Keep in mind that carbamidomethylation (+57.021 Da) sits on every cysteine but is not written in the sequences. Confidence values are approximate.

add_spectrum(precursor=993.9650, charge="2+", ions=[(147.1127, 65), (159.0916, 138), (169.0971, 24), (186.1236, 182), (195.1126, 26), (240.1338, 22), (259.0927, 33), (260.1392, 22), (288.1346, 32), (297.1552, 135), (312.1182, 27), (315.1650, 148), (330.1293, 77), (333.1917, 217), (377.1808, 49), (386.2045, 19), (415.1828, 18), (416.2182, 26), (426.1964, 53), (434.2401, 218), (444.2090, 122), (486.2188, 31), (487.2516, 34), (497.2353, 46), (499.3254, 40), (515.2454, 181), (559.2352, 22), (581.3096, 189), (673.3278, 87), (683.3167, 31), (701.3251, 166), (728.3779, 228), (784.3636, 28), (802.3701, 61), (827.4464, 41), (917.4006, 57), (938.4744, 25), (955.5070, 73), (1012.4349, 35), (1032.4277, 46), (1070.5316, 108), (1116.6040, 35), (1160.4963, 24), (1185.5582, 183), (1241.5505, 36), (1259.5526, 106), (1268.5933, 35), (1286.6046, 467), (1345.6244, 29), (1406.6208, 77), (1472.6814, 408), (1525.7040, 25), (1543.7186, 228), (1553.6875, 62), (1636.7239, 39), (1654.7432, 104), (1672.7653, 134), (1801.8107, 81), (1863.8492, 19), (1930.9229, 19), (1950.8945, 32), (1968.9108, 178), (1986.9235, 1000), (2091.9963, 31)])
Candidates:
- GKEEAWTDDQVFFTWK - very strong
Precursor error: -0.2 ppm
Precursor neutral mass: 1985.915 Da
Ions assigned: 147.1127 y1, 159.0916 imm. W, 169.0971 b2-NH3, 186.1236 b2, 259.0927 int EE, 260.1392 int WT-CO, 288.1346 int WT, 297.1552 b3-H2O, 312.1182 int EEA-H2O, 315.1650 b3, 330.1293 int EEA, 333.1917 y2, 426.1964 b4-H2O, 434.2401 y3, 444.2090 b4, 487.2516 a5, 497.2353 b5-H2O, 515.2454 b5, 581.3096 y4, 673.3278 a6, 683.3167 b6-H2O, 701.3251 b6, 728.3779 y5, 784.3636 b7-H2O, 802.3701 b7, 827.4464 y6, 917.4006 b8, 938.4744 y7-NH3, 955.5070 y7, 1032.4277 b9, 1070.5316 y8, 1160.4963 b10, 1185.5582 y9, 1241.5505 b11-H2O, 1259.5526 b11, 1268.5933 y10-H2O, 1286.6046 y10, 1406.6208 b12, 1472.6814 y11, 1525.7040 y12-H2O, 1543.7186 y12, 1553.6875 b13, 1636.7239 b14-H2O, 1654.7432 b14, 1672.7653 y13, 1801.8107 y14, 1986.9235 parent

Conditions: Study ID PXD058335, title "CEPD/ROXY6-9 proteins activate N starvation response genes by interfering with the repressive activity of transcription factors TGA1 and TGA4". The sample was taken from Arabidopsis thaliana. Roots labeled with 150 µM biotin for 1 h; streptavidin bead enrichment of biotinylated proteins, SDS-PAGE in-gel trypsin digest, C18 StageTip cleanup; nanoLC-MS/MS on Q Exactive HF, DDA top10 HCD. Sample details: strain: Col-0; material: root; treatment: biotin 150 µM, 1 h; extract: streptavidin pull-down of biotinylated proteins. Proteins were subjected to digestion with trypsin. Acquired on Q Exactive HF. Fragment peaks have been charge-reduced to 1+ wherever their charge could be determined.